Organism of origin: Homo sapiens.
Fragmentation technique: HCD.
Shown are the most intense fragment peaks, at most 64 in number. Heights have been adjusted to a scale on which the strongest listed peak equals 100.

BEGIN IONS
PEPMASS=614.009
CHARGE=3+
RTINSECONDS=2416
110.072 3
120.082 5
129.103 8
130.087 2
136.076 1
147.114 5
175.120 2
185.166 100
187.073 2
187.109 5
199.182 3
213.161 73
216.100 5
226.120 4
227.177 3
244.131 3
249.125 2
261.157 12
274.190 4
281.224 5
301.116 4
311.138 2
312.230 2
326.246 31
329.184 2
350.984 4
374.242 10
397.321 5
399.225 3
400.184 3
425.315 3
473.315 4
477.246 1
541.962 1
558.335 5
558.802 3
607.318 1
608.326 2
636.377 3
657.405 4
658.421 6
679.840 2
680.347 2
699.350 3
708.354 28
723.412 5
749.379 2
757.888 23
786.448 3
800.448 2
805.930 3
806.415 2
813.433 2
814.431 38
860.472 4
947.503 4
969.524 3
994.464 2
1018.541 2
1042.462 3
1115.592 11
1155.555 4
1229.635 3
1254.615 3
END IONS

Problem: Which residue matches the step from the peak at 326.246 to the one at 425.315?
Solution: The separation is 99.069, consistent with valine (V) at residue mass 99.068.

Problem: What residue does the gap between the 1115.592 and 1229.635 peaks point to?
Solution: The interval measures 114.043 and matches asparagine (N), residue mass 114.043.

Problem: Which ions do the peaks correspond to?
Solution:
m/z 147.114: y1 +K
m/z 261.157: y2 +N
m/z 374.242: y3 +L
m/z 473.315: y4 +V
m/z 636.377: y5 +Y
m/z 723.412: y6 +S
m/z 860.472: y7 +H
m/z 947.503: y8 +S
m/z 1018.541: y9 +A
m/z 1115.592: y10 +P
m/z 1229.635: y11 +N
m/z 679.840: y12^2+ +E
m/z 708.354: y13^2+ +G
m/z 757.888: y14^2+ +V
m/z 814.431: y15^2+ +L
m/z 213.161: b2 +VI
m/z 326.246: b3 +L
m/z 425.315: b4 +V
m/z 129.103: y1-18
m/z 130.087: y1-17
m/z 244.131: y2-17
m/z 699.350: y13-18^2+
m/z 749.379: y14-17^2+
m/z 185.166: a2
m/z 397.321: a4
m/z 608.326: parent-17^3+
m/z 187.073: internal GE
m/z 199.182: internal IL-28
m/z 227.177: internal IL
m/z 301.116: internal GEN
m/z 399.225: internal LVGE
m/z 400.184: internal VGEN
m/z 110.072: immonium H
m/z 136.076: immonium Y
m/z 680.347: y12^2+ iso1

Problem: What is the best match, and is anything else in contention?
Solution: VILVGENPASHSYVLNK - high

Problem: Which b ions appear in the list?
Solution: b2, b3 and b4.

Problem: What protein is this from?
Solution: Bifunctional methylenetetrahydrofolate dehydrogenase/cyclohydrolase, mitochondrial (MTHFD2, P13995), residues 72 to 88.

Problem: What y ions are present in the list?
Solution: y1, y2, y3, y4, y5, y6, y7, y8, y9, y10, y11, y12, y13, y14 and y15.

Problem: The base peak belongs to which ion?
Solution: m/z 185.166: a2, the first 2 residues (VI), charge 1+, minus CO.